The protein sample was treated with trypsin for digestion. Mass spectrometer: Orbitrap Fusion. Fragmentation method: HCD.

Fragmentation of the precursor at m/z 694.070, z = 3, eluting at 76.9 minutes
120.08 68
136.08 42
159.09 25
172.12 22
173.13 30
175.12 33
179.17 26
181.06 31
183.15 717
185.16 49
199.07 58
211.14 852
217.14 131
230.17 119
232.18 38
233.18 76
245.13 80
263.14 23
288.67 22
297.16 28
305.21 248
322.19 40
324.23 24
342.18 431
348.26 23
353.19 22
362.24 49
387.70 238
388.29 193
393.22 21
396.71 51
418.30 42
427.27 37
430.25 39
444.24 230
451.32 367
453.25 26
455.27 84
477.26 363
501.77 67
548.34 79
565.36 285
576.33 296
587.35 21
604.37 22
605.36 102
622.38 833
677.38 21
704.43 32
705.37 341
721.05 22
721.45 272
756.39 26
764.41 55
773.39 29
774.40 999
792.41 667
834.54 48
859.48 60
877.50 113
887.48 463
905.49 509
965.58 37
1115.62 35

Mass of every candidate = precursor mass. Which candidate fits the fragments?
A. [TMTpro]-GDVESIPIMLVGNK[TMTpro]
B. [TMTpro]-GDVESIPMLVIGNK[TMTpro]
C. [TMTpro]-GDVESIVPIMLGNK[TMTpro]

A, sequence [TMTpro]-GDVESIPIMLVGNK[TMTpro]. The counts of b and y ions that match are 13 for A, 10 for B and 9 for C.

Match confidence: very strong, 99%
Assigned peaks: y(1)+ 451.32 | y(2)+ 565.36 | y(3)+ 622.38 | y(4)+ 721.45 | y(5)+ 834.54 | y(6)+ 965.58 | b(1)+ 362.24 | b(2)+ 477.26 | b(3)+ 576.33 | b(4)+ 705.37 | b(5)+ 792.41 | b(6)+ 905.49 | b(8)+ 1115.62 | y(3)-H2O+ 604.37 | y(3)-NH3+ 605.36 | y(4)-NH3+ 704.43 | b(5)-H2O+ 774.40 | b(6)-H2O+ 887.48 | a(3)+ 548.34 | a(4)+ 677.38 | a(5)+ 764.41 | a(6)+ 877.50 | int(IP-CO) 183.15 | int(IP) 211.14 | int(IM-CO) 217.14 | int(IM) 245.13 | int(IPI) 324.23 | int(PIM) 342.18 | int(IPIM) 455.27 | cleaved tag 305.21